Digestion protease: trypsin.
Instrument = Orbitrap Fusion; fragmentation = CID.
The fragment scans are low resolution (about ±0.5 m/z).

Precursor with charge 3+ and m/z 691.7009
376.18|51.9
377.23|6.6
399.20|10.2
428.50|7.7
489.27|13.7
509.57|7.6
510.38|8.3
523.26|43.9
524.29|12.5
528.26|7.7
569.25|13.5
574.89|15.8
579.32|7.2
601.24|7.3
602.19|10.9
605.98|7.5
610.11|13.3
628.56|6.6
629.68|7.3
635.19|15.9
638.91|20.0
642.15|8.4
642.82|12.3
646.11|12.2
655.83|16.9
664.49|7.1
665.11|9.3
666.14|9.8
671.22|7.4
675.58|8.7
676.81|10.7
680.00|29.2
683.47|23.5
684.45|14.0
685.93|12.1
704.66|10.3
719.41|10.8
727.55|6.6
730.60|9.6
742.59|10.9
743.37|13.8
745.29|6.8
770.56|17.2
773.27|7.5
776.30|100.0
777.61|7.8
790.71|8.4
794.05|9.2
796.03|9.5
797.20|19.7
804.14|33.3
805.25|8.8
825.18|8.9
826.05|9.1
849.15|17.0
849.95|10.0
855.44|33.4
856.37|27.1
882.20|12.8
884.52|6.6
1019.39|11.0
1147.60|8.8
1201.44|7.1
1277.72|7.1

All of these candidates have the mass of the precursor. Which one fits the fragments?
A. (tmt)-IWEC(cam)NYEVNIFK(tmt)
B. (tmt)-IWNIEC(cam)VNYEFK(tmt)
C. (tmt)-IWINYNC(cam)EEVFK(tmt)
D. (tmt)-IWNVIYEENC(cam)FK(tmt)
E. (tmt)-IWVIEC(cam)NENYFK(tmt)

The peptide is (tmt)-IWNVIYEENC(cam)FK(tmt) (D).

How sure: very high
Peak annotations: y1 = 376.18, y1 M+1 = 377.23, y4++ = 399.20, y2 = 523.26, y2 M+1 = 524.29, y6++ = 528.26, b8-H2O++ = 629.68, b8++ = 638.91, p-H2O+++ = 685.93, y10++ = 773.27, b10++ = 776.30, y4 = 797.20, b5 = 855.44, b7 = 1147.60, y7-NH3 = 1201.44